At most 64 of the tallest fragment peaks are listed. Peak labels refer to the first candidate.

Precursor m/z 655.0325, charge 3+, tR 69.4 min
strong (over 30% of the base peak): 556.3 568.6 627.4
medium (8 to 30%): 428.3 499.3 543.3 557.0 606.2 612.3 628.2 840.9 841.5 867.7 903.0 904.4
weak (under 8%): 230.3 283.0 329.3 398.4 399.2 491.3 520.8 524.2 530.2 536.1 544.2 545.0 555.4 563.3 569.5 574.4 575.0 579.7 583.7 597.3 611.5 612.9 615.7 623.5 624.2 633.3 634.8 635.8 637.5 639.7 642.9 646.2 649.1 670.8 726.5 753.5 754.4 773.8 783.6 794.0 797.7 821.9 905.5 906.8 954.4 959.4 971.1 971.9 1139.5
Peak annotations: none
Peptide matches: not identified
Precursor neutral mass: 1962.076 Da

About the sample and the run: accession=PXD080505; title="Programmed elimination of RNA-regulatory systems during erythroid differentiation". Species in the dataset: Homo sapiens and Mus musculus. Experimental condition: material: sorted blood reticulocytes; method: TMT multiplexed, SPS-MS3 with FAIMS; fraction: BPRP fraction 09. Peptides were produced with trypsin as the protease. Fragmentation was done with CID. Expect fragment mass errors of up to 0.5 m/z.